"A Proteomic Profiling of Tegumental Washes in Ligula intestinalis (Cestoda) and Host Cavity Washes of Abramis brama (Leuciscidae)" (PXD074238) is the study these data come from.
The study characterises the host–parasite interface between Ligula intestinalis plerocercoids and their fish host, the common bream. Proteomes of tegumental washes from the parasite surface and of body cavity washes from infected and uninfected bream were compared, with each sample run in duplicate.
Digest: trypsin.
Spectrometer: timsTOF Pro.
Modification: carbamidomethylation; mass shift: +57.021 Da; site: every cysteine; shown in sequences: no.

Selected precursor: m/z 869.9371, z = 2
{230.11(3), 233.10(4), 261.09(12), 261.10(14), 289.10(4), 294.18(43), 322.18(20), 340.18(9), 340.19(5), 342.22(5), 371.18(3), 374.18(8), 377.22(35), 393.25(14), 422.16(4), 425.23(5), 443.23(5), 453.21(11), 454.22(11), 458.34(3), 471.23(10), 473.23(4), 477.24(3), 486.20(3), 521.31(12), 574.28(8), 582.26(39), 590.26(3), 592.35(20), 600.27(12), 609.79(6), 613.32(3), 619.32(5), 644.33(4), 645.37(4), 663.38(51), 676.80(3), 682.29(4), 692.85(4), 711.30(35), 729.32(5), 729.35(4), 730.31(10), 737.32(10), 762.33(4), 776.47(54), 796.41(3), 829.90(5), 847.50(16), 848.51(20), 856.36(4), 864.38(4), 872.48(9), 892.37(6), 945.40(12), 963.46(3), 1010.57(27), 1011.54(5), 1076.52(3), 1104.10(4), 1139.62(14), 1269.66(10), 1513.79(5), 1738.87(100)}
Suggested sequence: EPLMEEYAIAAQVFK (99%)
Modifications: none | Precursor mass error: -2.9 ppm | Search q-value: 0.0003 | Stretches of unproven order: E1-L3, F14-K15
Assignments:
1738.87: precursor
776.47: y7
663.38: y6
294.18: y2
582.26: b5-H2O
711.30: b6-H2O
1010.57: y9
592.35: y5
322.18: b3-H2O
847.50: y8
393.25: y3
1139.62: y10
600.27: b5
261.09: int ME
945.40: b8-H2O
521.31: y4
453.21: b4-H2O
471.23: b4
340.18: b3
892.37: b7
864.38: a7
233.10: int ME-CO
796.41: y14-H2O 2+